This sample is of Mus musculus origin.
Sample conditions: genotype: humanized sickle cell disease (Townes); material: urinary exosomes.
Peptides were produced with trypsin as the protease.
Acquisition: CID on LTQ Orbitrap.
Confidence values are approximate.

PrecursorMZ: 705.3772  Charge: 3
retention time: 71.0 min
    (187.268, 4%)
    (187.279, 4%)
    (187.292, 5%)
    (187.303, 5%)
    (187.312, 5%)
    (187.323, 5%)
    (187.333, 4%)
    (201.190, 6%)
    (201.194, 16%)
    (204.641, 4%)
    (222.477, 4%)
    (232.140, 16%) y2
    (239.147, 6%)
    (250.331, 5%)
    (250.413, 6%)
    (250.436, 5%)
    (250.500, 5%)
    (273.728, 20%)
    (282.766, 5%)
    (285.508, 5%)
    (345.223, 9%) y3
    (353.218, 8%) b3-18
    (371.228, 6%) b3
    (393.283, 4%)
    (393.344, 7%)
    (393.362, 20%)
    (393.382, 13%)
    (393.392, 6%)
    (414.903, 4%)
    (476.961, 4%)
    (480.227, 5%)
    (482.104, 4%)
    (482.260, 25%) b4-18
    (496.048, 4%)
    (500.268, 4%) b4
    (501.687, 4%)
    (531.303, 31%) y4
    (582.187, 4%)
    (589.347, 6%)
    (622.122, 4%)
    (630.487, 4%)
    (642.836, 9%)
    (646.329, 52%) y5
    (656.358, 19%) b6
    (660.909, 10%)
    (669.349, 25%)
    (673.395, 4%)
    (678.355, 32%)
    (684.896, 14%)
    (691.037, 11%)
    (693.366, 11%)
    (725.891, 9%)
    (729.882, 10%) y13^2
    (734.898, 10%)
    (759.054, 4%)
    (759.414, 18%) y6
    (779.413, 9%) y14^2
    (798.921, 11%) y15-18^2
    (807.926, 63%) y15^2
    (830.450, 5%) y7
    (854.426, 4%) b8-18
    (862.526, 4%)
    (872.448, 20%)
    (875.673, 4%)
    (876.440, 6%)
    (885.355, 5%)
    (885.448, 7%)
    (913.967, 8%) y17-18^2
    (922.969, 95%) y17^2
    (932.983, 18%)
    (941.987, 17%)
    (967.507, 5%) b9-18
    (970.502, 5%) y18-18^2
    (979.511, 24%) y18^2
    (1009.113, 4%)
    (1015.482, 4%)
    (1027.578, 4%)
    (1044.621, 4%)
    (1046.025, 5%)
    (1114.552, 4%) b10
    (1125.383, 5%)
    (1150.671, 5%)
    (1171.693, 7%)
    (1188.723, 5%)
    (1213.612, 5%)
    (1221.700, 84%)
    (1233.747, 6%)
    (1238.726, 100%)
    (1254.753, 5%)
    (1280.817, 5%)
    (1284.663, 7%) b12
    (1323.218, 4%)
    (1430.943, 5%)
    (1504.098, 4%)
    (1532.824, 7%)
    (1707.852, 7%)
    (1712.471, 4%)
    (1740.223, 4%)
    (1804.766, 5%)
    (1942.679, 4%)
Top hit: (carb)-LITEGVDTLEGLALDWIGR
Confidence: more likely than not, 80%
Not ruled out: n/a